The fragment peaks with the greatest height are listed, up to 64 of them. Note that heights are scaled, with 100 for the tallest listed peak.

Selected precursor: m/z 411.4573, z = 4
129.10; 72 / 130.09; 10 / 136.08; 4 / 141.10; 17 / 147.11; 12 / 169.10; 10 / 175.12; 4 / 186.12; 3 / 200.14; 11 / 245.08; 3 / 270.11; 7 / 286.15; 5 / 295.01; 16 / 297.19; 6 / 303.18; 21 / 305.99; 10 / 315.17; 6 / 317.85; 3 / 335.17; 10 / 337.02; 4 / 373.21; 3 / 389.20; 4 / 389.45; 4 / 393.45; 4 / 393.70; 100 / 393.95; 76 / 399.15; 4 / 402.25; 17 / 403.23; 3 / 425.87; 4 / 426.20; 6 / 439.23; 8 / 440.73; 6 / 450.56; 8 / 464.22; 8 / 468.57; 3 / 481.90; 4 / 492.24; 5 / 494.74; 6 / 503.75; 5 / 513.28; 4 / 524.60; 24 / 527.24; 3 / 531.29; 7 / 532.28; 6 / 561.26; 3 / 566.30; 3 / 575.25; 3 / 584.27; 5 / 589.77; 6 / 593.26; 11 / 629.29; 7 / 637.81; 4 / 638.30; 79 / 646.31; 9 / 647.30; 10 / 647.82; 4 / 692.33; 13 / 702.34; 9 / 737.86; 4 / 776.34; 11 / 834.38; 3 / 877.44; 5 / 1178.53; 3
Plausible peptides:
  APAKPGDEGKVEQ[+0.9840]GMK (confidence 0.99)
Modifications: deamidation on Q13
Calculated monoisotopic mass: 1641.8032 Da
Precursor error: -1.9 ppm
Order not fixed by the main ion series: G9-K10, G14-M15
Marked peaks: {"y1-H2O": 129.10, "y1-NH3": 130.09, "a2": 141.10, "y1": 147.11, "b2": 169.10, "internal-PGD": 270.11, "internal-PAK": 297.19, "y3": 335.17, "y15++++": 393.70, "y15++++ isotope": 393.95, "internal-PGDE": 399.15, "y12+++": 425.87, "y12+++ isotope": 426.20, "y8++": 439.23, "y4": 464.22, "y13+++": 468.57, "y14+++": 492.24, "y9-H2O++": 494.74, "y9++": 503.75, "y15+++": 524.60, "y10++": 561.26, "internal-PAKPGD": 566.30, "y5-H2O": 575.25, "internal-PGDEGK": 584.27, "y11++": 589.77, "y5": 593.26, "y12-H2O++": 629.29, "y12++": 638.30, "b13-NH3++": 646.31, "y6": 692.33, "y13++": 702.34, "y14++": 737.86, "y8": 877.44, "y11": 1178.53}

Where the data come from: Species of origin: Homo sapiens. The proteins had been digested by trypsin. Peptides were fragmented with HCD.